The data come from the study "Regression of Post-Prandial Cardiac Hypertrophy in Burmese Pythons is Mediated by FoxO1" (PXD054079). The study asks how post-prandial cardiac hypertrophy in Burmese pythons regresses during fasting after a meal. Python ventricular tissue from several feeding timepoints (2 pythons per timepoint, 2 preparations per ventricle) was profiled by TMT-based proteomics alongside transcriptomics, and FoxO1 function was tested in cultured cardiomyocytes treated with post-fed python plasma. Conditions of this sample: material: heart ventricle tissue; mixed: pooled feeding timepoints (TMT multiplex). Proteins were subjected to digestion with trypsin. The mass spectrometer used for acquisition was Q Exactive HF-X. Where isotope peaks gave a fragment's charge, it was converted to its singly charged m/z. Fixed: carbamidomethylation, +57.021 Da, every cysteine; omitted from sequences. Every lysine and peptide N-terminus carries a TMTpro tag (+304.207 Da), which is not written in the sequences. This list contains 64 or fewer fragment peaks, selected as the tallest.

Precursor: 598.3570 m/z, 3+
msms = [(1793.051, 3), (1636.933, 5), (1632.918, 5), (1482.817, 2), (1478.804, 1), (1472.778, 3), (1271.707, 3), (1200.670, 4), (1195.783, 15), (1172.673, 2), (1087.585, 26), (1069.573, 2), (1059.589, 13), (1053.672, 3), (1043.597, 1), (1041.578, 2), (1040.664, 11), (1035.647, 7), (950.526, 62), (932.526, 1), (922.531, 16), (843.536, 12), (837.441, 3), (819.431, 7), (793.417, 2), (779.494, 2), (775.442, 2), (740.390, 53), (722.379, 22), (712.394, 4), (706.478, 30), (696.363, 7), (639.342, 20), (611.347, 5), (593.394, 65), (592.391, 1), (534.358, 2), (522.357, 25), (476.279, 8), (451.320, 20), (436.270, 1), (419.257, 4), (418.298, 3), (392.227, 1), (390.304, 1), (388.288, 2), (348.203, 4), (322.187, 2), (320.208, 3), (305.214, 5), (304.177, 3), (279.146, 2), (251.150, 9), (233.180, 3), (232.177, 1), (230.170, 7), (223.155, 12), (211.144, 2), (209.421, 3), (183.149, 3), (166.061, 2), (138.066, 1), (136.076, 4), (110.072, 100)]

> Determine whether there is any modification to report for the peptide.
The answer is no.

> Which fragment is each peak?
ion	m/z
y1	451.320
y2	522.357
y3	593.394
y4	706.478
y5	843.536
y7	1053.672
b1	419.257
b2	476.279
b3	639.342
b4	740.390
b5	837.441
b6	950.526
b7	1087.585
b8	1200.670
b9	1271.707
b4-H2O	722.379
b5-H2O	819.431
b7-H2O	1069.573
a3	611.347
a4	712.394
a6	922.531
a7	1059.589
a8	1172.673
p	1793.051
internal PL-CO	183.149
internal PL	211.144
internal LH-CO	223.155
internal LH	251.150
internal HIA	322.187
internal PLH	348.203
Imm-H	110.072
Imm-Y	136.076
tag ion	305.214

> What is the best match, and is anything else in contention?
NGYTPLHIAAK
Certainty: 99%

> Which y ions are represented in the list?
y1, y2, y3, y4, y5 and y7.

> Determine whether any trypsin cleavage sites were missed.
None present.

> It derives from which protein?
Ankyrin-3 isoform X22 (ANK3, A0A9F5N0V8), residues 630 to 640; it is shared, with other genes numbering 1.